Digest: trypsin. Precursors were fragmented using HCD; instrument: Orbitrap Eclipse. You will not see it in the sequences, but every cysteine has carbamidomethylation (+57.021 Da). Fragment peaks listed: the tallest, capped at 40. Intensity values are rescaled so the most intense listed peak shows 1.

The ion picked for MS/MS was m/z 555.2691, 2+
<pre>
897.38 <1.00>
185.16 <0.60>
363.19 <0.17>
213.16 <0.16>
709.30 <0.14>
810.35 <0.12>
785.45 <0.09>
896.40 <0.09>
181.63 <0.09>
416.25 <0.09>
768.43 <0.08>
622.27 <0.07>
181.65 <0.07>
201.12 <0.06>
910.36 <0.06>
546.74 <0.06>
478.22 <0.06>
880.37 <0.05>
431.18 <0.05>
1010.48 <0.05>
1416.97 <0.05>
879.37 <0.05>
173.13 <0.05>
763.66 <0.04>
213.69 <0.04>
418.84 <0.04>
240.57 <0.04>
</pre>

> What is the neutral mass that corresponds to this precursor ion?
Using (m/z − 1.00728) × 2, the mass is 1108.524 Da.

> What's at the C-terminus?
Lysine, symbol K.

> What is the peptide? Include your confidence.
VISTSGSN[Deamidated]SEK (very strong)

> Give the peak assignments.
m/z 173.13: int IS-CO
m/z 185.16: a2+
m/z 201.12: int IS
m/z 213.16: b2+
m/z 363.19: y3+
m/z 478.22: y4+
m/z 622.27: y6+
m/z 709.30: y7+
m/z 810.35: y8+
m/z 879.37: y9-H2O+
m/z 880.37: y9-H2O+ M+1
m/z 897.38: y9+

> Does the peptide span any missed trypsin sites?
The peptide contains none.

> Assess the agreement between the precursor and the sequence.
Calculated m/z 555.2697 implies an error of -1.0 ppm.